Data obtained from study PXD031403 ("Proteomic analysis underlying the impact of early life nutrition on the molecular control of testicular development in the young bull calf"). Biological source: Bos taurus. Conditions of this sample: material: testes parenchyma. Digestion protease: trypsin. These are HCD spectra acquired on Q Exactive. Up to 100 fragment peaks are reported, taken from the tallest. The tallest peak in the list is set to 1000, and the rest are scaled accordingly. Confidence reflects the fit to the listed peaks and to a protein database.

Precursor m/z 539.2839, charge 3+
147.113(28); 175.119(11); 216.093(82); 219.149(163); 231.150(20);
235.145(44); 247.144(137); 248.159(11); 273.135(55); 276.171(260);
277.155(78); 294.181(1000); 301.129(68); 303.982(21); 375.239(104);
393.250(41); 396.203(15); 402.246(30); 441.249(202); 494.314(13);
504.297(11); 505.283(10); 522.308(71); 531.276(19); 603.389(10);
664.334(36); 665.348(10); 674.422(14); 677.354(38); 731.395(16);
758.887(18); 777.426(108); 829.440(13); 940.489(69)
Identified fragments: 147.113: y1 | 248.159: y2 | 531.276: y5 | 731.395: y7 | 677.354: y13++ | 758.887: y14++ | 235.145: a2
Peptide call: VYGIESHVLSPGETK
Reliability: probable
Alternatives: none
Calculated monoisotopic mass: 1614.8253 Da | Error: +2.8 ppm | Intensity explained: 6% | Precursor neutral mass: 1614.830 Da